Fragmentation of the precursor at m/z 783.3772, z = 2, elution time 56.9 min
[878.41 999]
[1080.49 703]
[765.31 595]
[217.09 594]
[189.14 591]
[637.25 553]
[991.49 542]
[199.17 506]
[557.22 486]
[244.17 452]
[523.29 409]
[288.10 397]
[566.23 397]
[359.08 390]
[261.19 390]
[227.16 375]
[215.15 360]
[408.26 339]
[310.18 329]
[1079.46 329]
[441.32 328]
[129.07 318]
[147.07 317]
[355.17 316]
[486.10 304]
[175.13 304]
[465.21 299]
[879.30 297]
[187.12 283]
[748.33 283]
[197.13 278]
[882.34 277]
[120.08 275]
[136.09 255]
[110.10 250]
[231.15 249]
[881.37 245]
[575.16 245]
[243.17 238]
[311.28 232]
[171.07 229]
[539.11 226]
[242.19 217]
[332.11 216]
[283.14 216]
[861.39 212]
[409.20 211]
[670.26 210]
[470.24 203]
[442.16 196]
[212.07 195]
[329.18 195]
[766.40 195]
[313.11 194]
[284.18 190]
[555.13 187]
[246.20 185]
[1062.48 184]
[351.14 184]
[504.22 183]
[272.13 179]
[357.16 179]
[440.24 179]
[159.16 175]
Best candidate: SEDDGAILQATNGFK - 99%
Mods: none | Calculated monoisotopic mass: 1564.7369 Da | Mass error: +1.9 ppm | Intensity explained: 42% | Bond coverage: 11 of 14 | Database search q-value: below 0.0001 | From protein: Uncharacterized protein (SPN3US_0055, G5DEE8) | Observed mass: 1564.740 Da
Interpreted peaks: y1 at 147.07; y3 at 351.14; y4 at 465.21; y5 at 566.23; y6 at 637.25; y7 at 765.31; y8 at 878.41; y9 at 991.49; y10 at 1062.48; b2 at 217.09; b3 at 332.11; b5 at 504.22; b6 at 575.16; y1-18 at 129.07; y7-17 at 748.33; y8-17 at 861.39; b5-18 at 486.10; b6-18 at 557.22; b7-18 at 670.26; a2 at 189.14; imm. F at 120.08; y7 iso1 at 766.40; y8 iso1 at 879.30

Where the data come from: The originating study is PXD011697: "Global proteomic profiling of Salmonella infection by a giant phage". The sample was obtained from Salmonella phage SPN3US. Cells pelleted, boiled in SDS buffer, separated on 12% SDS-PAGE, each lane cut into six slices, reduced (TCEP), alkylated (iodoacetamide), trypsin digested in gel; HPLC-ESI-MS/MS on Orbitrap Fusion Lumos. The sample: material: cells; medium: M9CA medium with glucose. The digest was prepared with trypsin. Measured on Orbitrap Fusion Lumos. Fragments were measured at unit resolution, so match them within 0.5 m/z.